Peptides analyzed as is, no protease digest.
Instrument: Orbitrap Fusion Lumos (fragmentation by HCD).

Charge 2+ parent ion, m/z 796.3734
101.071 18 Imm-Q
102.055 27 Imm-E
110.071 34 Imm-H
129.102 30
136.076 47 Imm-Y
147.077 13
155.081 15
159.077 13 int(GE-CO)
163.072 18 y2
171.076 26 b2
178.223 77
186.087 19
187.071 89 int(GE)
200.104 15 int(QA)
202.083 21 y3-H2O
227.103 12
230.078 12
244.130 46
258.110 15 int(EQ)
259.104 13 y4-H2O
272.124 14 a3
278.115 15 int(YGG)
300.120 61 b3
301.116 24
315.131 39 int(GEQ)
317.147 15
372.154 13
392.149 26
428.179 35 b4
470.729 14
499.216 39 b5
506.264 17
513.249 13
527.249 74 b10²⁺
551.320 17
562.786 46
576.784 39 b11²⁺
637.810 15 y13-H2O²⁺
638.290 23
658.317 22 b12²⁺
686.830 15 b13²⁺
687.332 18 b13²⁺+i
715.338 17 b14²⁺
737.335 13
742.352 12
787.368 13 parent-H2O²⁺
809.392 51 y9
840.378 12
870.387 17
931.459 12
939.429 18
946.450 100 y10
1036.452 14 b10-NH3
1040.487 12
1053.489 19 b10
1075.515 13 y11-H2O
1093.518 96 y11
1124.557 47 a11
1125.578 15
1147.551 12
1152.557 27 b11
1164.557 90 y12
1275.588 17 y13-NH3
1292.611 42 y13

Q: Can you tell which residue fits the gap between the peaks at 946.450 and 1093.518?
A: The gap comes to 147.068. The residue that fits is phenylalanine (F), residue mass 147.068.

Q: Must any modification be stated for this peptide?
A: Yes, namely acetylation on the N-terminus.

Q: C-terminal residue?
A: S, serine.

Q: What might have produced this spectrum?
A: (+42.01)-AGEQAFHRGGVYGGGS (prob. 90%)

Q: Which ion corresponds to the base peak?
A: m/z 946.450 corresponds to y10, i.e. the last 10 residues (HRGGVYGGGS), charge 1+.

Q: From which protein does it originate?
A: Oleosin (LOC123396135, F2E8X4, Hordeum vulgare), residues 2 to 17.

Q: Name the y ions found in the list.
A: y2, y9, y10, y11, y12 and y13.